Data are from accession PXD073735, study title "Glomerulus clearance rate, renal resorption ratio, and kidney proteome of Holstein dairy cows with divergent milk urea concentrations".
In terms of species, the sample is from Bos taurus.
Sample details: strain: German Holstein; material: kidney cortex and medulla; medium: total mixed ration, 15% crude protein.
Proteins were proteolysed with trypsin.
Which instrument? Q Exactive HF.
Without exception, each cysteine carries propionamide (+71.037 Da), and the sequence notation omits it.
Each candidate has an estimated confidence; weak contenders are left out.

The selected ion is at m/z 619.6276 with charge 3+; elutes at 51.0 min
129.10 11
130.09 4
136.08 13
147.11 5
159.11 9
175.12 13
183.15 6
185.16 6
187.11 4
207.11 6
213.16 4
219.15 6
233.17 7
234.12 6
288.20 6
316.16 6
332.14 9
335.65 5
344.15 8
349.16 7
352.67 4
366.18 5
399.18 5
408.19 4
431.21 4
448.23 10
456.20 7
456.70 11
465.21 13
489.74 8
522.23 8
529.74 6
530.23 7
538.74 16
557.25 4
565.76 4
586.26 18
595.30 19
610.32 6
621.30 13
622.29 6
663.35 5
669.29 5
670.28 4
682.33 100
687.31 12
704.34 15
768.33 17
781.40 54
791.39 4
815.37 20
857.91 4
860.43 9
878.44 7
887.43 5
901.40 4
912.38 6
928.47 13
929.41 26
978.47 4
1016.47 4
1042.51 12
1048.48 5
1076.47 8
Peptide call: QRDADTQNFVSFVCR (confidence 99%)
Molecular formula: C78H121N25O26S; Intensity explained: 66%; Backbone bonds with an ion: 10 of 14; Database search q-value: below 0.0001; Protein: Enoyl-CoA delta isomerase 1, mitochondrial (DCI, Q2NL38)
Annotation: 159.11: int. VS-CO; 175.12: y1; 187.11: int. VS; 332.14: y2-NH3; 335.65: b6-NH3^2+; 344.15: b6^2+; 349.16: y2; 399.18: b7-H2O^2+; 408.19: b7^2+; 431.21: y3-NH3; 448.23: y3; 456.20: b8-H2O^2+; 456.70: b8-NH3^2+; 465.21: b8^2+; 529.74: b9-H2O^2+; 530.23: b9-NH3^2+; 538.74: b9^2+; 586.26: b5; 595.30: y4; 669.29: b6-H2O; 670.28: b6-NH3; 682.33: y5; 687.31: b6; 781.40: y6; 815.37: b7; 912.38: b8-NH3; 928.47: y7; 929.41: b8; 1042.51: y8; 1048.48: a9; 1076.47: b9